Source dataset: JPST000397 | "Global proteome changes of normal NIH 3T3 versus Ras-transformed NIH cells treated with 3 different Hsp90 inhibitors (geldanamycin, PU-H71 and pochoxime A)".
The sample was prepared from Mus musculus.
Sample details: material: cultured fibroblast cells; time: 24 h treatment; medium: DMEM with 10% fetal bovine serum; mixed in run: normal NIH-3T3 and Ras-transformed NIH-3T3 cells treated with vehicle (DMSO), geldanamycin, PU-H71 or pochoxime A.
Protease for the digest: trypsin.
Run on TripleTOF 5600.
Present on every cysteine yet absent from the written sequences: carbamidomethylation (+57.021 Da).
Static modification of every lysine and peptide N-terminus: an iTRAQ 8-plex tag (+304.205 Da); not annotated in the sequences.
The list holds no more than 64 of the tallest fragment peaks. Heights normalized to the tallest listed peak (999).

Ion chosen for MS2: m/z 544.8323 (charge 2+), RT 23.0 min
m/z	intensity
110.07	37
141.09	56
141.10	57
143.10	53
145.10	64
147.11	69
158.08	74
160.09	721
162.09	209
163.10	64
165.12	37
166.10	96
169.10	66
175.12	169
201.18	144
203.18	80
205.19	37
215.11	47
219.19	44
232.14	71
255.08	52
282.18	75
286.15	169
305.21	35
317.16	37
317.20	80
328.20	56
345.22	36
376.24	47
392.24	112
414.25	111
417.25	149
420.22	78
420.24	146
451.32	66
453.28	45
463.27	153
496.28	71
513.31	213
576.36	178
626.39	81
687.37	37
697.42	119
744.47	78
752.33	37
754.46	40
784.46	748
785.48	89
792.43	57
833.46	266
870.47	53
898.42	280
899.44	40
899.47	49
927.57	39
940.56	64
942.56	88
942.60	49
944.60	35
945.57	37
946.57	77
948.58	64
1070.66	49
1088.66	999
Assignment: SALPALGR
Certainty: 90%
Alternative assignments: n/a
Formula: C41[13C]7H85N14[15N]O13
Mass error: -14.3 ppm
Explained intensity: 32%
Cleavages seen: 6 of 7
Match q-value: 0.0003
Precursor neutral mass: 1087.650 Da
Peaks accounted for: 175.12 -> y1; 215.11 -> y2-NH3; 232.14 -> y2; 305.21 -> intact tag; 328.20 -> y3-NH3; 345.22 -> y3; 392.24 -> b1; 463.27 -> b2; 496.28 -> y5-NH3; 513.31 -> y5; 576.36 -> b3; 626.39 -> y6; 697.42 -> y7; 744.47 -> b5; 1088.66 -> prec